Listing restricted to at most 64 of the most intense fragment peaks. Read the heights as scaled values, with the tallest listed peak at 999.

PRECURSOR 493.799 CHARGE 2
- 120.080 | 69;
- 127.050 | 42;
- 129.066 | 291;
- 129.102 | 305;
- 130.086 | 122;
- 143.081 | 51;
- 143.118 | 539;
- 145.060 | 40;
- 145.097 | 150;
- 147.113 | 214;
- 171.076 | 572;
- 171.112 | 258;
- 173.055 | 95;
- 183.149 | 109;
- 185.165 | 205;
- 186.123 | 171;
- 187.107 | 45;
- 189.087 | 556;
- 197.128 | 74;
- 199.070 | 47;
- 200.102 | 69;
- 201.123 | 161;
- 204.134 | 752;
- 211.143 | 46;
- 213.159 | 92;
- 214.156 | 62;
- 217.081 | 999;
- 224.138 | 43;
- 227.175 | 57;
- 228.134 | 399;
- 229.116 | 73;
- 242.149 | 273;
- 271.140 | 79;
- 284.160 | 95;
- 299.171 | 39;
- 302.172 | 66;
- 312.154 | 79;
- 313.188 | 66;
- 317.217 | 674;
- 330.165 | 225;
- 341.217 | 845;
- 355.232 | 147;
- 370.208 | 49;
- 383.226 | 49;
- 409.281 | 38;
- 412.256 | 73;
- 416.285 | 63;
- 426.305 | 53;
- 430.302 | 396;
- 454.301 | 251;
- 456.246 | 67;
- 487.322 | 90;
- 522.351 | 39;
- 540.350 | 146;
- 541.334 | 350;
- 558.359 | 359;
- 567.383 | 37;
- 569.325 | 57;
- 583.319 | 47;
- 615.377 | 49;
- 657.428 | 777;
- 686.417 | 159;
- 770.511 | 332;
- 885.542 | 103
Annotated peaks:
129.102 y1-H2O
130.086 y1-NH3
143.118 LG-CO internal
147.113 y1
171.112 LG internal
185.165 IV-CO internal
186.123 y2-H2O
187.107 y2-NH3
189.087 a2
199.070 b2-H2O
201.123 DI-CO internal
204.134 y2
213.159 IV internal
214.156 QL-CO internal
217.081 b2
227.175 LL internal
228.134 VQ internal
229.116 DI internal
242.149 QL internal
302.172 a3
312.154 b3-H2O
317.217 y3
330.165 b3
341.217 IVQ internal
355.232 QLL internal
412.256 QLLG internal
430.302 y4
454.301 IVQL internal
456.246 DIVQ internal
541.334 y5-NH3
558.359 y5
657.428 y6
770.511 y7
885.542 y8
Best match: TDIVQLLGK
Match confidence: almost certain
PTMs: none | Chemical formula: C44H79N11O14 | Calculated monoisotopic mass: 985.5808 Da | Bond coverage: 8 of 8 | Precursor neutral mass: 985.583 Da | Residues the ladder does not order: none

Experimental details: The protein sample was treated with trypsin for digestion. Measured on Q Exactive (HCD).